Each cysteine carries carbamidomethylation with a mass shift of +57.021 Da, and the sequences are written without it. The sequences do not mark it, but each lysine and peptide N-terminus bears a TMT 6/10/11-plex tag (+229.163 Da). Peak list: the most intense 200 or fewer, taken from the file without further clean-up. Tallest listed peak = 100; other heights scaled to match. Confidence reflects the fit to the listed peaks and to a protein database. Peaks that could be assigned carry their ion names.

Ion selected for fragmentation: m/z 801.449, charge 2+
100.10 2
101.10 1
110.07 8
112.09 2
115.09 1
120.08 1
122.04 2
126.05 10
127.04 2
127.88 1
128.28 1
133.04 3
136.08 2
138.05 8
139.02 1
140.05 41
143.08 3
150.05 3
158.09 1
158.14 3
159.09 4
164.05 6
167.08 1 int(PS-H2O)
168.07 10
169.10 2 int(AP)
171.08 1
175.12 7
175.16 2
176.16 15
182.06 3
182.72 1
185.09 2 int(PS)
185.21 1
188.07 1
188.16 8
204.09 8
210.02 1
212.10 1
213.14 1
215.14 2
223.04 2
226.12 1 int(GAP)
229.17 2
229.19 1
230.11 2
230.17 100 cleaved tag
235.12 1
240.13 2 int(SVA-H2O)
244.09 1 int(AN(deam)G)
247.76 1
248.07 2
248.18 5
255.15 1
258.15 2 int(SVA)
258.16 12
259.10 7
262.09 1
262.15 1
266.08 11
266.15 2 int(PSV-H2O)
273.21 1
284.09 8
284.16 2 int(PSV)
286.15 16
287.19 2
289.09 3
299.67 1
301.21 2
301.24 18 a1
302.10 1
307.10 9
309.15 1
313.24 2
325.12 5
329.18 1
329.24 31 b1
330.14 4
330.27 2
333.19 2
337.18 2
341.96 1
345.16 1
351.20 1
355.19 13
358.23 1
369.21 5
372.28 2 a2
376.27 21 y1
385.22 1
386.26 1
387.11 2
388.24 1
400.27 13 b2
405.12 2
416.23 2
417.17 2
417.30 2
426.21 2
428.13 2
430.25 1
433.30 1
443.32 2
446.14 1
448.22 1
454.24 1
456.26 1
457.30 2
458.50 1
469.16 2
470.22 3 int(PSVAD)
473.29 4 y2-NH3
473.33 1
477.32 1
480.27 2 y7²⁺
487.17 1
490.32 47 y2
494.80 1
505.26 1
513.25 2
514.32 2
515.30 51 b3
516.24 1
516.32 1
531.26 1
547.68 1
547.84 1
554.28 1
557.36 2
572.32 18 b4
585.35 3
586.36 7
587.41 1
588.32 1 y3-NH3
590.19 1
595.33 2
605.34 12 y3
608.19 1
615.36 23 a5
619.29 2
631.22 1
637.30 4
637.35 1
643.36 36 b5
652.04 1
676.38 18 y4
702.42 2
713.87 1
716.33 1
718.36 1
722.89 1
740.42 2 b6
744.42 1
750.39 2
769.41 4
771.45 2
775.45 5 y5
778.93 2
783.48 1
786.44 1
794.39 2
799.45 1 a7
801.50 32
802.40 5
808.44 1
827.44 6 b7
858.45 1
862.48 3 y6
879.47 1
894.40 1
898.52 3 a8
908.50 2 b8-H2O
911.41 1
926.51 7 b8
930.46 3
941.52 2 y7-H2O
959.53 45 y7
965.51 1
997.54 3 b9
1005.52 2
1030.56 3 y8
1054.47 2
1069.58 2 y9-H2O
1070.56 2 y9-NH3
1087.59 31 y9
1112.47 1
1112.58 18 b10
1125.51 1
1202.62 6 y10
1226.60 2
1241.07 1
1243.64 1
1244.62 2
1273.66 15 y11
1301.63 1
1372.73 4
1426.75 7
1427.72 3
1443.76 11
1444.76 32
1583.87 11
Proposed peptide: VAN(deam)GAPSVADNK
Posterior probability: 99%
Lower-ranked matches: none in contention
PTMs: deamidation on N3
Molecular formula: C63[13C]8H118N16[15N]2O23
Theoretical neutral mass: 1600.8826 Da
Intensity explained: 52%
Source protein: Protein kinase domain-containing protein (NEMVEDRAFT_v1g82599, A7RIM4)
Observed mass: 1600.883 Da

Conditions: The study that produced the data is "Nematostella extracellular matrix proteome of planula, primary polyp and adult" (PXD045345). Sample origin: Nematostella vectensis. The sample: material: decellularized mesoglea (extracellular matrix). The enzyme used for digestion was trypsin. Mass spectrometer: Q Exactive.